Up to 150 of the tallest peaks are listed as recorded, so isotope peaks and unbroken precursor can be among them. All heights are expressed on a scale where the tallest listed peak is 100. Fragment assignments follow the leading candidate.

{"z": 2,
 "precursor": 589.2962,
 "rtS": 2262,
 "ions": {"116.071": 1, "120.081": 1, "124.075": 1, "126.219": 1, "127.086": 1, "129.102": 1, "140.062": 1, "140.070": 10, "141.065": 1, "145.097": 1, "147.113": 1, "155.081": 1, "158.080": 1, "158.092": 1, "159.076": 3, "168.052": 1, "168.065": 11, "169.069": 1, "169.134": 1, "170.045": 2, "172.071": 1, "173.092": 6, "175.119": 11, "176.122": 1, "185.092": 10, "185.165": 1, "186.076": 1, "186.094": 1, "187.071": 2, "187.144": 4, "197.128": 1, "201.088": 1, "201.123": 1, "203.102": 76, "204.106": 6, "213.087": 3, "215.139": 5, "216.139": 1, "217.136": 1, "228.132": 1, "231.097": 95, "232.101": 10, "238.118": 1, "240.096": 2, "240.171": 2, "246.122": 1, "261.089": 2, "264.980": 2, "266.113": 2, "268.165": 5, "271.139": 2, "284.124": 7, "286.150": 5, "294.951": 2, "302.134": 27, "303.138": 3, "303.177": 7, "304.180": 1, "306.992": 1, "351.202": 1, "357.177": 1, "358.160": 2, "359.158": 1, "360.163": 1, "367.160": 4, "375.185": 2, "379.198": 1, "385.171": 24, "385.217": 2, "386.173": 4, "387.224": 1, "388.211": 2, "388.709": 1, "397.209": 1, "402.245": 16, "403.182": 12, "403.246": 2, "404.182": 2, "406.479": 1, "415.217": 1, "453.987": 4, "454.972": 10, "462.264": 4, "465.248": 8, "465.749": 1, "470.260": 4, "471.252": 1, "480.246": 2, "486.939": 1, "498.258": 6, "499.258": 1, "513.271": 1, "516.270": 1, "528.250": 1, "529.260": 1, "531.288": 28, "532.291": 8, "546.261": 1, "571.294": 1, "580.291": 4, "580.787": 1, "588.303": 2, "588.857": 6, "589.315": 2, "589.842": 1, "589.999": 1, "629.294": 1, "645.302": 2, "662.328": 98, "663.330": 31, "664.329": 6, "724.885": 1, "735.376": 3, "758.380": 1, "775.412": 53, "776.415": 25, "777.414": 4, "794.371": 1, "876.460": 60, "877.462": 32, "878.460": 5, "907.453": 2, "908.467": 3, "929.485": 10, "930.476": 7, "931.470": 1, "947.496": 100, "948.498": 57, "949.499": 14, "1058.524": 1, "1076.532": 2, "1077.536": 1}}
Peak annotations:
145.097	int AT-CO
155.081	int AT-H2O
158.092	y1-NH3
173.092	int AT
175.119	y1
176.122	y1 isotope
187.144	int TI-CO
197.128	int TI-H2O
201.088	int EA
203.102	a2
204.106	a2 isotope
213.087	b2-H2O
215.139	int TI
228.132	int VQ
231.097	b2
232.101	b2 isotope
261.089	int ME
284.124	b3-H2O
286.150	y2-NH3
302.134	b3
303.138	b3 isotope
303.177	y2
304.180	y2 isotope
357.177	int EVQ
375.185	a4
385.171	b4-H2O
385.217	y3-NH3
386.173	b4-H2O isotope
388.211	y6++
388.709	y6++ isotope
402.245	y3
403.182	b4
403.246	y3 isotope
404.182	b4 isotope
415.217	int EATI
465.248	y8-H2O++
465.749	y8-H2O++ isotope
498.258	b5-H2O
499.258	b5-H2O isotope
516.270	b5
531.288	y4
532.291	y4 isotope
580.291	parent-H2O++
629.294	b6-H2O
645.302	y5-NH3
662.328	y5
663.330	y5 isotope
664.329	y5 2nd isotope
758.380	y6-NH3
775.412	y6
776.415	y6 isotope
777.414	y6 2nd isotope
876.460	y7
877.462	y7 isotope
878.460	y7 2nd isotope
929.485	y8-H2O
930.476	y8-NH3
947.496	y8
948.498	y8 isotope
949.499	y8 2nd isotope
1058.524	y9-H2O
1076.532	y9
1077.536	y9 isotope
Call: TEATIMEVQR
Probability correct: 99%
PTMs: none
Formula: C48H84N14O18S
Monoisotopic mass: 1176.5809 Da
Intensity explained: 86%
Cleavages seen: 9 of 9
Protein match: Cytochrome P450 2U1 (CYP2U1, Q7Z449)
Measured neutral mass: 1176.578 Da

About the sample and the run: The biological source of the sample is Homo sapiens. Fragmented using HCD.